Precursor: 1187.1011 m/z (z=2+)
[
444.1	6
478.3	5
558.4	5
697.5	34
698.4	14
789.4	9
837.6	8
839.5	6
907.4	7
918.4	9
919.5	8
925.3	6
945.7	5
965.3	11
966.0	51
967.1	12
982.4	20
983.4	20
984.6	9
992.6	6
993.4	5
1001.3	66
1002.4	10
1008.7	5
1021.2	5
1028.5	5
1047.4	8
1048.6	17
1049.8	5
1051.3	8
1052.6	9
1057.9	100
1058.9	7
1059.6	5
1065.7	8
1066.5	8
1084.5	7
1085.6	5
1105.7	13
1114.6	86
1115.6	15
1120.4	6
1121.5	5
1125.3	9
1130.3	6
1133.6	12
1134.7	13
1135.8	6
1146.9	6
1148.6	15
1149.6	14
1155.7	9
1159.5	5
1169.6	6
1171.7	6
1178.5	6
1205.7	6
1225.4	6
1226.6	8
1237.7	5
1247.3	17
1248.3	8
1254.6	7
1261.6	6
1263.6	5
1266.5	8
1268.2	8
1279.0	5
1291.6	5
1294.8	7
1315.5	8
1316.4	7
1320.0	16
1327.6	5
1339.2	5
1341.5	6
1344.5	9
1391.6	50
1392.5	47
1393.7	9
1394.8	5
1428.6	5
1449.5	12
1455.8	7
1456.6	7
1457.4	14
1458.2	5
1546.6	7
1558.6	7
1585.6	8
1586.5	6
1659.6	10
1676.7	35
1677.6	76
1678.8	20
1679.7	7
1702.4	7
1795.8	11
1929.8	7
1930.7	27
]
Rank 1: (tmt)-FTTPIEETGGEGC(nem)PGVALIQ
Estimated confidence: 0.90
Monoisotopic mass: 2372.1773 Da; Explained intensity: 22%; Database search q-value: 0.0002; Protein: Tumor necrosis factor receptor superfamily member 12A (Tnfrsf12a, Q9CR75); Measured neutral mass: 2372.188 Da
Peak labels: 444.1 [y4], 478.3 [b2], 697.5 [y7], 698.4 [y7 13C], 789.4 [b5], 907.4 [y8-H2O], 918.4 [b6], 925.3 [y8], 982.4 [y9], 1047.4 [b7], 1148.6 [b8], 1149.6 [b8 13C], 1205.7 [b9], 1391.6 [b11], 1392.5 [b11 13C], 1676.7 [b13], 1929.8 [b16]

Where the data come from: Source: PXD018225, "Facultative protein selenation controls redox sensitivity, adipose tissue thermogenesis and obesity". The sample was prepared from Mus musculus. Proteolysis was carried out with trypsin. Data were collected with CID fragmentation on LTQ Orbitrap Velos. MS2 resolution: low (0.5 m/z tolerance).